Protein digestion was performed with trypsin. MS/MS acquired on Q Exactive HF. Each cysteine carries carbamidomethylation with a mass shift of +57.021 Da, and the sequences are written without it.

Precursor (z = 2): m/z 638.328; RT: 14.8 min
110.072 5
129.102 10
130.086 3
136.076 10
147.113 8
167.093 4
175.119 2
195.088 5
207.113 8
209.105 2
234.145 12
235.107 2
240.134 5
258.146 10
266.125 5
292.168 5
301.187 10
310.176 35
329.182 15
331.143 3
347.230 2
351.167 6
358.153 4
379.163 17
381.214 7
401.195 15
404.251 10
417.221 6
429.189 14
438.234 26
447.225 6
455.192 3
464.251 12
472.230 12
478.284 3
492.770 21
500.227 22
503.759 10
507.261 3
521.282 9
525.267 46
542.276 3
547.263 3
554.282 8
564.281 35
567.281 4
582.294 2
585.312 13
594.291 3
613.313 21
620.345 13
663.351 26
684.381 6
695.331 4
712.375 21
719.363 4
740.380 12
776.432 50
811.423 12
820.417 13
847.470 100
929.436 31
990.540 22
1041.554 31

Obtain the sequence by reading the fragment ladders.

The precursor's neutral mass is 1274.641 Da, given m/z 638.328 and charge 2+.

The y series goes from the C-terminus, and its starting value is water plus a proton (19.018):
y1 147.113: +128.095 = K
y2 234.145: +87.032 = S
y3 347.230: +113.085 = L/I
y4 404.251: +57.021 = G
y5 564.281: +160.030 = C(+57.02)
y6 663.351: +99.070 = V
y7 776.432: +113.081 = L/I
y8 847.470: +71.038 = A
y10 1041.554: +194.084 = maybe G + H; order not shown
MH+ minus the last y ion: 234.09 = maybe A + Y, or F + S, or H + P; order not shown

b ladder, starting at 1.007 for a proton, read from the N-terminus:
b2 235.107: +234.100 = maybe A + Y, or F + S, or H + P; order not shown
b4 429.189: +194.082 = maybe G + H; order not shown
b5 500.227: +71.038 = A
b6 613.313: +113.086 = L/I
b7 712.375: +99.062 = V
b9 929.436: +217.061 = maybe C(+57.02) + G; order not shown
Interval from the last b ion to the full peptide (MH+ less H2O): 328.20 = a stretch that the mass alone does not identify

Partial sequence: {234.100}{194.082}ALVCGLSK. L is written for L/I.

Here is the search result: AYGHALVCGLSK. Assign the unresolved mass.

AY weighs 234.100, for the gap of 234.100.
GH weighs 194.080, for the gap of 194.082.
The whole peptide comes to 1274.644 Da, against 1274.641 measured.

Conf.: 99%
Annotation: y8 at 847.470; y7 at 776.432; y5 at 564.281; b9 at 929.436; y10 at 1041.554; y6 at 663.351; b5 at 500.227; b7 at 712.375; y9^2 at 492.770; b6 at 613.313; a4 at 401.195; b4 at 429.189; a6 at 585.312; y2 at 234.145; a5 at 472.230; int(GLS) at 258.146; immonium Y at 136.076; y1-H2O at 129.102; y4 at 404.251; y10^2 at 521.282; y1 at 147.113; a2 at 207.113; a7 at 684.381; immonium H at 110.072; int(GH) at 195.088; int(GHA) at 266.125; int(GLS-H2O) at 240.134; int(GH-CO) at 167.093; int(YGH) at 358.153; int(CGL) at 331.143; y1-NH3 at 130.086; y11-NH3^2 at 594.291; y5-NH3 at 547.263; y3 at 347.230; b2 at 235.107; int(HA) at 209.105